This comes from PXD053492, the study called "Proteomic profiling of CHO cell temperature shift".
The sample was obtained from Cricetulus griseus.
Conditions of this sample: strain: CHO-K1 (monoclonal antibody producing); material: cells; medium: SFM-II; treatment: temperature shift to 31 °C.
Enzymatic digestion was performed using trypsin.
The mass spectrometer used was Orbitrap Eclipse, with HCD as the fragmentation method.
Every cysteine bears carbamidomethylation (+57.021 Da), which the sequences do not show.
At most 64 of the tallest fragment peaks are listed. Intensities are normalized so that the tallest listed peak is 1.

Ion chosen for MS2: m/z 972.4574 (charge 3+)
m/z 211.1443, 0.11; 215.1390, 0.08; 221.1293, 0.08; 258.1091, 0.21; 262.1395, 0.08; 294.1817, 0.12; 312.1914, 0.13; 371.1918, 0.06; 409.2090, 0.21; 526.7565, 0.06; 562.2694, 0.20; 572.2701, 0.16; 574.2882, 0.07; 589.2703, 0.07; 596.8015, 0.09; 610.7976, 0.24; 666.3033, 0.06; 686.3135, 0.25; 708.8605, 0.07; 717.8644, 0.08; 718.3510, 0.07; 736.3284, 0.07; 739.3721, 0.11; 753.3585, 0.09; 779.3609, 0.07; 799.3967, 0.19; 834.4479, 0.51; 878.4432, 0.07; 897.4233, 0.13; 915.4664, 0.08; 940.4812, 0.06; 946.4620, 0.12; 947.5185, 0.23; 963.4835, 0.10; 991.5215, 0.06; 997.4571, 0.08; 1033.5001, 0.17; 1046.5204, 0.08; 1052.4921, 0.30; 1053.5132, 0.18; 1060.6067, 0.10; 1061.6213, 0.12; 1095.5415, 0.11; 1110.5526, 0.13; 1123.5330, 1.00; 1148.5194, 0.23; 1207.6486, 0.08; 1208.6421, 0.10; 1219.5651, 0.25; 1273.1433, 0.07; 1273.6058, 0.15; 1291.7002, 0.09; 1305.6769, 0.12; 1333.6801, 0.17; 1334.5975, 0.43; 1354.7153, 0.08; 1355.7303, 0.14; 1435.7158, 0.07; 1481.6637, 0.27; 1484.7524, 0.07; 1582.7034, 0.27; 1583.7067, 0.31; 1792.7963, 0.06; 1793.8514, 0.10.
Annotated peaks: 262.1395: y2, 409.2090: y3, 572.2701: y4, 686.3135: y5, 799.3967: y6, 946.4620: y7, 1033.5001: y8, 1148.5194: y9, 1219.5651: y10, 1334.5975: y11, 1481.6637: y12, 1582.7034: y13, 258.1091: b3, 371.1918: b4, 739.3721: b7, 1052.4921: b10, 526.7565: b10++, 1123.5330: b11, 562.2694: b11++, 610.7976: b12++, 1333.6801: b13, 717.8644: b14++, 708.8605: b14-H2O++, 1095.5415: a11, 1305.6769: a13, 211.1443: internal LP, 215.1390: internal IT, 294.1817: internal PIT-H2O, 312.1914: internal PIT, 574.2882: internal PITFD, 1583.7067: y13 13C
Putative IDs:
1) GAELPRDPSEAPITFDADSFLNYFDK - 99%
PTMs: none; Formula: C132H191N31O44; Precursor error: -5.4 ppm; Matched intensity: 64%; Protein match: Ecdysoneless cell cycle regulator (Ecd, G3I2P4); Residues: 469-494; Protein's organism: Cricetulus griseus; Observed mass: 2914.350 Da
Further peaks fit a co-eluting peptide: LAM[+15.9949]QEFM[+15.9949]ILPVGASTFR [z=2] - 736.3284: b6, 834.4479: y8, 1060.6067: y10, 1207.6486: y11, 1354.7153: y12